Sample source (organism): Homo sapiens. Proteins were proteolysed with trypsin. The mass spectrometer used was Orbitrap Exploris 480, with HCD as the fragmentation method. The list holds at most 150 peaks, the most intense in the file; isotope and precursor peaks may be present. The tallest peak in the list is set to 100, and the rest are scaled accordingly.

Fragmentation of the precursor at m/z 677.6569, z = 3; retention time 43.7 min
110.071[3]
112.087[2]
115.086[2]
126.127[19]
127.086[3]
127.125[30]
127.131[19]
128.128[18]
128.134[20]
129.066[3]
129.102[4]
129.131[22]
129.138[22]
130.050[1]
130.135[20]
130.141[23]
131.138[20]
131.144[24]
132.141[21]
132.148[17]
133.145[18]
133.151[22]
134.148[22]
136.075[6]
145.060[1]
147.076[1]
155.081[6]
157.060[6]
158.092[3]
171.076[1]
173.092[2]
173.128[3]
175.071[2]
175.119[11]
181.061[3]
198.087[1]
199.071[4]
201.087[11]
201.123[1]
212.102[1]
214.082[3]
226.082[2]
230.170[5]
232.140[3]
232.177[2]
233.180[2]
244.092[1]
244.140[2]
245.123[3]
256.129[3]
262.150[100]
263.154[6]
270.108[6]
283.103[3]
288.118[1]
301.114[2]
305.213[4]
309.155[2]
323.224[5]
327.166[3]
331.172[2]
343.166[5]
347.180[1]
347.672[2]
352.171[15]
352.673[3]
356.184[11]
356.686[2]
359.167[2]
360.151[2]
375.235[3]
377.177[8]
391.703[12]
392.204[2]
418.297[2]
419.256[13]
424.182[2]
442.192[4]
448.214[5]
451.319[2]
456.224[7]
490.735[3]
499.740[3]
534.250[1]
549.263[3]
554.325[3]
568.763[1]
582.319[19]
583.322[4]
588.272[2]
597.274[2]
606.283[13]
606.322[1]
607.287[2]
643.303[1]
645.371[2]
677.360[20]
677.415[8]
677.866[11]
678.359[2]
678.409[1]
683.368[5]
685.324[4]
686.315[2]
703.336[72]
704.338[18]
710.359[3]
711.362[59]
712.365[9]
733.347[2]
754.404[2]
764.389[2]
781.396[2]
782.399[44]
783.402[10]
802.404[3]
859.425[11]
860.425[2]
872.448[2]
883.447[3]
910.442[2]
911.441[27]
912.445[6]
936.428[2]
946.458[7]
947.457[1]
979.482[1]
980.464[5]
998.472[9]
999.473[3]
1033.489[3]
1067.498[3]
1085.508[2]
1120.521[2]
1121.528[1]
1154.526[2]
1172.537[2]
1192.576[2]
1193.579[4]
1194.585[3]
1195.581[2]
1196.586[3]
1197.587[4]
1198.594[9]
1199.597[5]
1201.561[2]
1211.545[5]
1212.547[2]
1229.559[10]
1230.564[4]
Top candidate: [TMTpro]-NYEAESSSGVPGTADSR
Confidence in the match: near certain
Formula: C77[13C]7H132N22[15N]2O34
Calculated mass: 2029.9513 Da
Intensity explained: 82%
Bonds covered: 16 of 16
Source protein: Apolipoprotein B-100 (APOB, P04114)
Taxon: Homo sapiens
Order taken from the database: none
What each peak is:
ion	m/z
immonium R-NH3	112.087
tag reporter	126.127
int PG-CO	127.086
tag reporter	127.125
tag reporter	127.131
tag reporter	128.128
tag reporter	128.134
tag reporter	129.131
tag reporter	129.138
tag reporter	130.135
tag reporter	130.141
tag reporter	131.138
tag reporter	131.144
tag reporter	132.141
tag reporter	132.148
tag reporter	133.145
tag reporter	133.151
tag reporter	134.148
immonium Y	136.075
int SG	145.060
int SS-CO	147.076
int PG	155.081
int SS-H2O	157.060
y1-NH3	158.092
int TA	173.092
int SS	175.071
y1	175.119
int EA	201.087
y2-H2O	244.140
y2-NH3	245.123
int PGT	256.129
y2	262.150
y2 13C	263.154
int AES-H2O	270.108
int AES	288.118
cleaved tag	305.213
int PGTA	327.166
y7-H2O++	343.166
y7++	352.171
y7++ 13C	352.673
y3-H2O	359.167
y3-NH3	360.151
y3	377.177
b1	419.256
int PGTAD	442.192
y4	448.214
y5	549.263
a2	554.325
b2	582.319
b2 13C	583.322
y6-H2O	588.272
y6	606.283
y6 13C	607.287
a3	683.368
y7-H2O	685.324
y7-NH3	686.315
y7	703.336
y7 13C	704.338
b3	711.362
b3 13C	712.365
a4	754.404
b4-H2O	764.389
b4	782.399
b4 13C	783.402
y8	802.404
y9	859.425
y9 13C	860.425
a5	883.447
b5	911.441
b5 13C	912.445
y10	946.458
y10 13C	947.457
b6-H2O	980.464
b6	998.472
b6 13C	999.473
y11	1033.489
b7-H2O	1067.498
b7	1085.508
y12	1120.521
y12 13C	1121.528
b8-H2O	1154.526
b8	1172.537
a9	1201.561
b9-H2O	1211.545
b9-H2O 13C	1212.547
b9	1229.559
b9 13C	1230.564